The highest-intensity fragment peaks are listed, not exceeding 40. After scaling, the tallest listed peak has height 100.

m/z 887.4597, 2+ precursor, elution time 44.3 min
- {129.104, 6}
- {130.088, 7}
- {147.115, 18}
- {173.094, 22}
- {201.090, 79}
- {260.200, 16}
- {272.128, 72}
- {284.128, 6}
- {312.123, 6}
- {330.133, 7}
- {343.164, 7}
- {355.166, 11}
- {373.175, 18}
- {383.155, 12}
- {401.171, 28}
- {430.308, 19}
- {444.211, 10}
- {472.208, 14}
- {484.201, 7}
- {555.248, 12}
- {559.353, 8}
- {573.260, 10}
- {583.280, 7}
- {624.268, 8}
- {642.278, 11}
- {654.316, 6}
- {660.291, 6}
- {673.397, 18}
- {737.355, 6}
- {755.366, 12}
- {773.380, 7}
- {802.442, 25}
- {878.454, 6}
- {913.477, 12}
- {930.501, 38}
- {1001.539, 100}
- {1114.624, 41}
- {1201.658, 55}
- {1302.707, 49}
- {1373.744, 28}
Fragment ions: [(147.115, "y1 +K"), (260.200, "y2 +I"), (430.308, "y4 +GL"), (559.353, "y5 +E"), (673.397, "y6 +N"), (802.442, "y7 +E"), (930.501, "y8 +Q"), (1001.539, "y9 +A"), (1114.624, "y10 +L"), (1201.658, "y11 +S"), (1302.707, "y12 +T"), (1373.744, "y13 +A"), (201.090, "b2 +AE"), (272.128, "b3 +A"), (401.171, "b4 +E"), (472.208, "b5 +A"), (573.260, "b6 +T"), (660.291, "b7 +S"), (773.380, "b8 +L"), (129.104, "y1-H2O"), (130.088, "y1-NH3"), (913.477, "y8-NH3"), (555.248, "b6-H2O"), (642.278, "b7-H2O"), (755.366, "b8-H2O"), (173.094, "a2"), (373.175, "a4"), (878.454, "p-H2O++"), (312.123, "int(EAE-H2O)"), (330.133, "int(EAE)")]
Putative peptide: AEAEATSLAQENEGLIK (0.99)
Modifications: none
Error: +14.4 ppm
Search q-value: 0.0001
Observed mass: 1772.905 Da

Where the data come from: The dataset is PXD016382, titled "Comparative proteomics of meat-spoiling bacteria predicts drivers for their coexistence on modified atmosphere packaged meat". Recorded for this sample: material: bacterial cells; medium: meat simulation medium; time: exponential growth phase. Proteins were cut into peptides with trypsin. MS2 spectra: HCD, acquired on Q Exactive HF-X.